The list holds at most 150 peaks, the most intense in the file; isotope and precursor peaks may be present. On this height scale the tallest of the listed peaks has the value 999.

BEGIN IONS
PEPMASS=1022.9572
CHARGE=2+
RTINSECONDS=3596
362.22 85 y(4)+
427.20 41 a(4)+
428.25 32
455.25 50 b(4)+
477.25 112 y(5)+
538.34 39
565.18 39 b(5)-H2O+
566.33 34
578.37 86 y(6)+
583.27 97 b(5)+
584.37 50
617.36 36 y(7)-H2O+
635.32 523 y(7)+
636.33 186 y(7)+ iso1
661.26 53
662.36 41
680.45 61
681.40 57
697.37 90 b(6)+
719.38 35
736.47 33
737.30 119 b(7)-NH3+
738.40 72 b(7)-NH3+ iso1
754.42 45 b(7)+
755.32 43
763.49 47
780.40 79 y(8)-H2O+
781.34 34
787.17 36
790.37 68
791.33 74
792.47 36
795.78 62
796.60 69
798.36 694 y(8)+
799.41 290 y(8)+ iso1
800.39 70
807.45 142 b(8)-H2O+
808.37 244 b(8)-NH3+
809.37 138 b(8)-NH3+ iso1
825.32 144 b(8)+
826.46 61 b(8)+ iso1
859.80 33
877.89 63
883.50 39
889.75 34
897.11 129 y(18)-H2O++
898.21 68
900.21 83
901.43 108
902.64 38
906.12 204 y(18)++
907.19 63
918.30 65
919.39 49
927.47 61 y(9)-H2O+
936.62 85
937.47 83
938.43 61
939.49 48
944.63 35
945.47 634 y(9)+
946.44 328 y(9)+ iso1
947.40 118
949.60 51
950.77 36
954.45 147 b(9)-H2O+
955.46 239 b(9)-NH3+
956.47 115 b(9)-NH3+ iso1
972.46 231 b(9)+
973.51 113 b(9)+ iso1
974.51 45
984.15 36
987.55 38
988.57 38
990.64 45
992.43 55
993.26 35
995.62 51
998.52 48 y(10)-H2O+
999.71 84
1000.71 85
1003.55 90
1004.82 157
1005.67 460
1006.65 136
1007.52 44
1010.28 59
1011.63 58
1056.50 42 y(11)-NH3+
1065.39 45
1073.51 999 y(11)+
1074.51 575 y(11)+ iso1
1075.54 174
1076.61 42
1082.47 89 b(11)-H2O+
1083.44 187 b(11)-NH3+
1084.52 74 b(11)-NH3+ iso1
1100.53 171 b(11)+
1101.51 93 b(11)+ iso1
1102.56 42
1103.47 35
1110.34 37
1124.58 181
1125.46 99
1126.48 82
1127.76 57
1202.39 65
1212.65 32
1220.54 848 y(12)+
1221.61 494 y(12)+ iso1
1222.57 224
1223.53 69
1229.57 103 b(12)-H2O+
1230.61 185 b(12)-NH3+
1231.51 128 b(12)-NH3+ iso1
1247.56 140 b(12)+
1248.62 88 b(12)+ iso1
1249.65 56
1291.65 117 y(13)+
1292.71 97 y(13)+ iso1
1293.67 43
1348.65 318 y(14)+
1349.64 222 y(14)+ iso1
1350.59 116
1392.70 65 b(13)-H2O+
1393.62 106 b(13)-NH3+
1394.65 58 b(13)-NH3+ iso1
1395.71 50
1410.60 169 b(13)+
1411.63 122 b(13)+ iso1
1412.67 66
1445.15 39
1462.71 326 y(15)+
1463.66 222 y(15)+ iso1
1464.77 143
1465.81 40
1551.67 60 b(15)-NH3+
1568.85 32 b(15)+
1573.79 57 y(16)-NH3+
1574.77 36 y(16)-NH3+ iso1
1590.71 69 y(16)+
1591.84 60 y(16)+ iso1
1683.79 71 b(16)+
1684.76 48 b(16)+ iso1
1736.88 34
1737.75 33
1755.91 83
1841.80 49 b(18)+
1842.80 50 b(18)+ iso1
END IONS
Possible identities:
* FSGYQNGAFGAFYGTDASGK [99%]
Theoretical neutral mass: 2043.8963 Da; Mass error: +1.7 ppm; Explained intensity: 69%; Cleavages seen: 14 of 19; Observed mass: 2043.900 Da; Order taken from the database: F1-S2, G3-Y4, G10-A11, A17-S18, G19-K20

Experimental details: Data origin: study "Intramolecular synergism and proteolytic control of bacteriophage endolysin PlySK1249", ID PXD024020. Species in the dataset: Streptococcus agalactiae FSL S3-026 and Streptococcus dysgalactiae subsp. equisimilis SK1249. Protein digestion was performed with trypsin. Low-resolution MS/MS; allow 0.5 m/z on fragment masses.